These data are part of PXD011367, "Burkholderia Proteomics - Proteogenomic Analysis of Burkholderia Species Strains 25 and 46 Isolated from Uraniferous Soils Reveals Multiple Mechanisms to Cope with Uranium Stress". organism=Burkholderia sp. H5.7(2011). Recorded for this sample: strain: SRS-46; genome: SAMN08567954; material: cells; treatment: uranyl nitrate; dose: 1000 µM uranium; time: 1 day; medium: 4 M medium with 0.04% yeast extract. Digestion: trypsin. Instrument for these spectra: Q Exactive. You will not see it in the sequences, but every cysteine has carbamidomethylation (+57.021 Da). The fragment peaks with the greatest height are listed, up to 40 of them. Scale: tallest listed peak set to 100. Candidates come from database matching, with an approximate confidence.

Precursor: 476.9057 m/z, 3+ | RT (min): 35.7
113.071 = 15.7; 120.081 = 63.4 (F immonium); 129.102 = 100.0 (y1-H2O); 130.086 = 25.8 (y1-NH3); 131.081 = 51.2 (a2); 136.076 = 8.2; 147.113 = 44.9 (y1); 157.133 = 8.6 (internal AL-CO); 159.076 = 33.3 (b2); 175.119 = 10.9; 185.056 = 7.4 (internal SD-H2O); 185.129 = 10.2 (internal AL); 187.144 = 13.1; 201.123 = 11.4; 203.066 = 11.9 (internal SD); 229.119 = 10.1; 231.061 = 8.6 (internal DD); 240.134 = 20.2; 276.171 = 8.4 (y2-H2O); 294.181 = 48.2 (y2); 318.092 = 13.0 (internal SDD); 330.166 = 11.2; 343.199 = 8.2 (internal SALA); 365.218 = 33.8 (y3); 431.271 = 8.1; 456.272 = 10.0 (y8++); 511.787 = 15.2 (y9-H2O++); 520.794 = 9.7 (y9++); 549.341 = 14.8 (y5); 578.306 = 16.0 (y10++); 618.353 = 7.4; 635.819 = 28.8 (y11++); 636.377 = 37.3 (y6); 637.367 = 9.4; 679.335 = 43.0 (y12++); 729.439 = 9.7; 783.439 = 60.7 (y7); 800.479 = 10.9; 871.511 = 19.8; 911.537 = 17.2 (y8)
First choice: ASDDEKFSALAFK, 0.99
Elemental formula: C64H97N15O22
Share of listed intensity explained: 81%
Precursor neutral mass: 1427.695 Da
Likely also present: LTDLIAAGQLAGKR, charge 3, m/z 476.29; its peaks: y1 (175.119), b3 (330.166), y4 (431.271), y7 (729.439), y8 (800.479), y9 (871.511)